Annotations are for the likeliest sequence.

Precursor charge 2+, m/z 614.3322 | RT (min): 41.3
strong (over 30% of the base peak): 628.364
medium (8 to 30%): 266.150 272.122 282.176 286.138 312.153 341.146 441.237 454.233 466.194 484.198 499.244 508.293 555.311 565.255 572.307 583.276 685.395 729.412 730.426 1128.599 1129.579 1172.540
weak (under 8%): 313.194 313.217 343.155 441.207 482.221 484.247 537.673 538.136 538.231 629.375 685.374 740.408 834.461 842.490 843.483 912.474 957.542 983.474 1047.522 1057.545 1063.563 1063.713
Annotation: b3 = 272.122 | int VDA = 286.138 | int PVD = 312.153 | b5-NH3 = 482.221 | b5 = 499.244 | b6-NH3 = 583.276 | y6 = 628.364 | y7 = 729.412 | y8 = 842.490 | y11 = 1128.599
Candidate sequences:
1. VGDNLTPVDAVK: 0.90
Modifications: none
Chemical formula: C53H90N14O19
Monoisotopic mass: 1226.6507 Da
Precursor error: -0.7 ppm
Matched intensity: 47%
Cleavages seen: 5 of 11
Observed mass: 1226.650 Da
Residues the ladder does not order: G2-D3, P7-K12

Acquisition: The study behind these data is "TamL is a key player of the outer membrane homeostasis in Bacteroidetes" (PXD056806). Organism(s): Flavobacterium johnsoniae. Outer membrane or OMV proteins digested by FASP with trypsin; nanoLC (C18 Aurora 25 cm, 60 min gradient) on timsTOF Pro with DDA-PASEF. Sample conditions: medium: CYE medium. Digestion: trypsin. Which instrument? timsTOF Pro.